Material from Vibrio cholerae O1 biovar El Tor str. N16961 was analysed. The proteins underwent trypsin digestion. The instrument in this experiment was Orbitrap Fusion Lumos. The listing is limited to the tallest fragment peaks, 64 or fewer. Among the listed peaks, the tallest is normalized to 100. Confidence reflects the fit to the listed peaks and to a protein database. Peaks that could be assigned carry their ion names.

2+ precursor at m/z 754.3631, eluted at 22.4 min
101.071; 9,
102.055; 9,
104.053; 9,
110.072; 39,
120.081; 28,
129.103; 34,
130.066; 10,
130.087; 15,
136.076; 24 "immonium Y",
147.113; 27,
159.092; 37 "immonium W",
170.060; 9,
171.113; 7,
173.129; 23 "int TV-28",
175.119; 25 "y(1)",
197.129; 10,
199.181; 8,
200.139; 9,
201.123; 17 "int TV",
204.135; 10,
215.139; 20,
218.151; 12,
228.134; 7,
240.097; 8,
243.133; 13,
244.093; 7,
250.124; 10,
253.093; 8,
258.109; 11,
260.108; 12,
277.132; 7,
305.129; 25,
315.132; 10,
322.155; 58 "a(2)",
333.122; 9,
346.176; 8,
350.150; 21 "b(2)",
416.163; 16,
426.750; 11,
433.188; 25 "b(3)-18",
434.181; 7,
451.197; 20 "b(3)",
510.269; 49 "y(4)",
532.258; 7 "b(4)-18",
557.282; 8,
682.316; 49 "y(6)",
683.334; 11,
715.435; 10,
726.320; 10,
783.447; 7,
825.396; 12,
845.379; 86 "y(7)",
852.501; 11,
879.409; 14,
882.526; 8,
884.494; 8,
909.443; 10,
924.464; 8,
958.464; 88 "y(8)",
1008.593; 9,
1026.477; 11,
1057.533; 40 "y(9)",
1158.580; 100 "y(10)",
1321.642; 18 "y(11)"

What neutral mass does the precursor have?
M = (m/z − 1.00728) × 2 = 1506.712 Da.

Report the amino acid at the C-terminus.
R = arginine.

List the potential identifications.
WYTVLYGDYATR
Estimated confidence: 0.99